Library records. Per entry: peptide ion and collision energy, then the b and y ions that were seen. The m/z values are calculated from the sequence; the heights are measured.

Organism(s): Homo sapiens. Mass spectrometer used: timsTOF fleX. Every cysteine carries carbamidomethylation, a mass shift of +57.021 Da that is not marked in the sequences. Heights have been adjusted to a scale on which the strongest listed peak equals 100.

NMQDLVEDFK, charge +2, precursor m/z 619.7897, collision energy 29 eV
(374.149 100) [b3]
(538.251 52) [y4]
(602.260 69) [b5]
(637.319 65) [y5]
(701.329 13) [b6]
(750.403 79) [y6]
(865.430 76) [y7]
(993.489 36) [y8]
(1124.529 27) [y9]

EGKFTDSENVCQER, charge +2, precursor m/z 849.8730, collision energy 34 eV
(315.166 67) [b3]
(432.220 74) [y3]
(462.235 78) [b4]
(563.282 64) [b5]
(592.251 100) [y4]
(678.309 84) [b6]
(691.319 62) [y5]
(765.341 43) [b7]
(805.362 77) [y6]
(894.384 34) [b8]
(934.405 66) [y7]
(1008.427 64) [b9]
(1021.437 33) [y8]
(1107.495 41) [b10]
(1136.464 33) [y9]
(1237.511 75) [y10]
(1384.580 20) [y11]
(1512.675 40) [y12]

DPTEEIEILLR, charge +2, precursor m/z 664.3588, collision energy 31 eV
(314.135 54) [b3]
(401.287 52) [y3]
(443.177 45) [b4]
(514.371 7) [y4]
(572.220 36) [b5]
(643.414 61) [y5]
(685.304 33) [b6]
(756.498 100) [y6]
(814.346 47) [b7]
(885.540 37) [y7]
(927.431 26) [b8]
(1014.583 41) [y8]
(1040.515 17) [b9]
(1115.631 27) [y9]

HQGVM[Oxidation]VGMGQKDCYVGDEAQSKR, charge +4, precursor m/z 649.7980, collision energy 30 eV
(266.125 12) [b2]
(285.129 16) [b5^2]
(295.174 21) [y5^2]
(303.214 10) [y2]
(323.146 22) [b3]
(334.663 16) [b6^2]
(359.696 18) [y6^2]
(363.174 25) [b7^2]
(390.246 30) [y3]
(417.209 21) [y7^2]
(422.215 4) [b4]
(445.720 30) [y8^2]
(495.254 15) [y9^2]
(518.305 36) [y4]
(569.250 29) [b5]
(576.786 24) [y10^2]
(585.281 10) [b11^2]
(589.342 77) [y5]
(642.795 16) [b12^2]
(668.318 25) [b6]
(714.315 2) [y12^2]
(718.384 29) [y6]
(722.810 21) [b13^2]
(725.340 52) [b7]
(778.362 48) [y13^2]
(804.342 16) [b14^2]
(833.411 23) [y7]
(853.876 25) [b15^2]
(856.380 14) [b8]
(882.387 16) [b16^2]
(890.433 100) [y8]
(913.402 9) [b9]
(936.422 14) [y16^2]
(939.900 27) [b17^2]
(964.933 26) [y17^2]
(989.501 20) [y9]
(1004.422 8) [b18^2]
(1014.467 16) [y18^2]
(1039.940 7) [b19^2]
(1041.460 12) [b10]
(1087.985 9) [y19^2]
(1103.969 11) [b20^2]
(1147.485 8) [b21^2]

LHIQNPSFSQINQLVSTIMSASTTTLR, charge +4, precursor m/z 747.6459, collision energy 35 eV
(251.150 39) [b2]
(352.198 46) [b6^2]
(364.234 26) [b3]
(389.251 28) [y3]
(395.714 51) [b7^2]
(484.247 56) [y9^2]
(490.298 41) [y4]
(492.293 34) [b4]
(512.764 38) [b9^2]
(576.793 57) [b10^2]
(591.346 40) [y5]
(606.336 41) [b5]
(633.336 74) [b11^2]
(678.378 49) [y6]
(684.364 30) [y13^2]
(690.357 37) [b12^2]
(749.415 41) [y7]
(754.386 84) [b13^2]
(790.421 32) [b7]
(810.928 31) [b14^2]
(836.447 100) [y8]
(860.462 48) [b15^2]
(861.956 41) [y16^2]
(903.979 28) [b16^2]
(937.489 31) [b8]
(954.502 41) [b17^2]
(967.488 58) [y9]
(1011.044 25) [b18^2]
(1024.521 12) [b9]
(1080.572 38) [y10]
(1099.578 48) [y20^2]
(1152.580 29) [b10]
(1155.599 33) [b21^2]
(1181.620 21) [y11]
(1268.651 19) [y12]

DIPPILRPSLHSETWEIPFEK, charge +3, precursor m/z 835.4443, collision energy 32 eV
(326.171 100) [b3]
(520.277 31) [y4]
(620.364 42) [b11^2]
(633.361 50) [y5]
(701.836 25) [y11^2]
(762.403 40) [y6]
(805.493 60) [b7]
(850.420 70) [y14^2]
(871.965 62) [b15^2]
(948.483 65) [y7]
(985.013 72) [y16^2]
(993.028 63) [b17^2]
(1049.530 18) [y8]
(1090.081 77) [y18^2]
(1138.607 95) [y19^2]
(1179.610 29) [b20^2]

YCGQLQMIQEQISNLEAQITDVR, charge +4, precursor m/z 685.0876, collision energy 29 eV
(324.101 72) [b2]
(466.246 75) [y8^2]
(490.262 100) [y4]
(509.181 51) [b4]
(579.809 72) [y10^2]
(603.346 75) [y5]
(622.265 55) [b5]
(623.325 95) [y11^2]
(679.867 72) [y12^2]
(731.405 48) [y6]
(743.897 74) [y13^2]
(750.324 35) [b6]
(802.442 25) [y7]
(808.418 68) [y14^2]
(872.447 69) [y15^2]
(881.364 26) [b7]
(928.989 85) [y16^2]
(931.484 58) [y8]
(994.448 56) [b8]
(1044.568 13) [y9]
(1058.539 30) [y18^2]

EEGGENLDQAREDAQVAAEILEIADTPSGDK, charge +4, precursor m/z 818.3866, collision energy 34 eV
(503.246 38) [y5]
(516.746 33) [y10^2]
(604.294 44) [y6]
(719.321 31) [y7]
(729.305 8) [b7]
(757.821 33) [b14^2]
(790.358 100) [y8]
(821.851 27) [b15^2]
(844.332 27) [b8]
(871.385 28) [b16^2]
(903.442 41) [y9]
(906.903 34) [b17^2]
(942.422 50) [b18^2]
(1006.943 76) [b19^2]
(1032.484 6) [y10]
(1063.485 59) [b20^2]
(1145.568 35) [y11]
(1184.549 30) [b22^2]
(1258.652 34) [y12]
(1514.635 6) [b14]

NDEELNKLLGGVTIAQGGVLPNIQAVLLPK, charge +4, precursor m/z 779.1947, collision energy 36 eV
(230.077 13) [b2]
(244.166 12) [y2]
(357.250 17) [y3]
(359.120 9) [b3]
(422.196 12) [b7^2]
(441.295 2) [y8^2]
(470.334 17) [y4]
(478.738 14) [b8^2]
(488.162 10) [b4]
(498.316 2) [y9^2]
(535.280 13) [b9^2]
(546.842 100) [y10^2]
(563.791 11) [b10^2]
(569.402 28) [y5]
(592.301 29) [b11^2]
(601.246 14) [b5]
(603.384 54) [y11^2]
(640.439 27) [y6]
(641.836 19) [b12^2]
(652.919 14) [y12^2]
(681.429 9) [y13^2]
(692.359 59) [b13^2]
(709.940 19) [y14^2]
(715.289 12) [b6]
(748.901 36) [b14^2]
(768.498 36) [y7]
(773.969 16) [y15^2]
(784.420 32) [b15^2]
(809.488 4) [y16^2]
(843.384 10) [b7]
(848.449 40) [b16^2]
(866.030 15) [y17^2]
(876.960 8) [b17^2]
(881.582 10) [y8]
(905.471 20) [b18^2]
(916.554 10) [y18^2]
(955.005 23) [b19^2]
(956.468 24) [b8]
(995.625 41) [y9]
(1011.547 18) [b20^2]
(1023.109 9) [y21^2]
(1069.552 39) [b9]
(1079.651 19) [y22^2]
(1092.678 96) [y10]
(1117.095 16) [b22^2]
(1126.574 8) [b10]
(1173.637 10) [b23^2]
(1183.595 10) [b11]
(1205.762 9) [y11]
(1273.185 10) [b25^2]
(1282.664 13) [b12]
(1322.719 10) [b26^2]
(1379.261 6) [b27^2]
(1383.711 5) [b13]
(1418.873 10) [y14]
(1496.796 11) [b14]
(1567.833 7) [b15]
(1617.969 2) [y16]

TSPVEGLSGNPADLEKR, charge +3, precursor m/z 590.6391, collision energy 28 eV
(366.206 57) [y6^2]
(385.208 35) [b4]
(414.732 100) [y7^2]
(514.251 53) [b5]
(543.781 62) [y10^2]
(545.341 15) [y4]
(628.833 70) [y12^2]
(660.367 48) [y5]
(684.356 47) [b7]
(693.355 53) [y13^2]
(731.405 41) [y6]
(742.889 42) [y14^2]
(791.415 73) [y15^2]
(828.410 34) [b9]
(828.457 53) [y7]
(834.931 38) [y16^2]
(942.500 20) [y8]
(999.522 36) [y9]
(1086.554 66) [y10]
(1385.702 28) [y13]

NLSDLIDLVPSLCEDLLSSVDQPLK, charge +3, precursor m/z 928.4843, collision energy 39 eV
(357.250 50) [y3]
(430.193 15) [b4]
(485.308 22) [y4]
(493.779 23) [y9^2]
(543.277 26) [b5]
(550.322 20) [y10^2]
(600.335 35) [y5]
(656.361 24) [b6]
(699.404 24) [y6]
(752.372 23) [y13^2]
(771.388 35) [b7]
(786.436 42) [y7]
(808.914 30) [y14^2]
(852.430 23) [y15^2]
(873.468 100) [y8]
(884.472 33) [b8]
(900.956 79) [y16^2]
(950.490 30) [y17^2]
(983.541 46) [b9]
(986.552 44) [y9]
(1007.032 36) [y18^2]
(1080.594 16) [b10]
(1099.636 14) [y10]
(1167.626 9) [b11]
(1177.630 25) [y21^2]
(1214.663 22) [y11]
(1280.710 17) [b12]
(1343.705 3) [y12]
(1503.736 15) [y13]
(1684.810 7) [b15]

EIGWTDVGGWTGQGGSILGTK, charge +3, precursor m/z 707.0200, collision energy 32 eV
(305.182 70) [y3]
(338.205 68) [y7^2]
(418.266 36) [y4]
(430.745 62) [y9^2]
(486.235 29) [b4]
(509.780 57) [y11^2]
(531.350 42) [y5]
(587.282 48) [b5]
(602.820 65) [y12^2]
(675.404 46) [y7]
(702.309 27) [b6]
(709.375 54) [y15^2]
(732.425 100) [y8]
(801.378 29) [b7]
(817.413 50) [y17^2]
(858.399 27) [b8]
(860.484 9) [y9]
(915.421 36) [b9]
(917.505 33) [y10]
(938.963 10) [y19^2]
(1018.553 82) [y11]
(1101.500 28) [b10]
(1202.548 67) [b11]
(1204.632 15) [y12]
(1259.569 44) [b12]
(1532.770 7) [y16]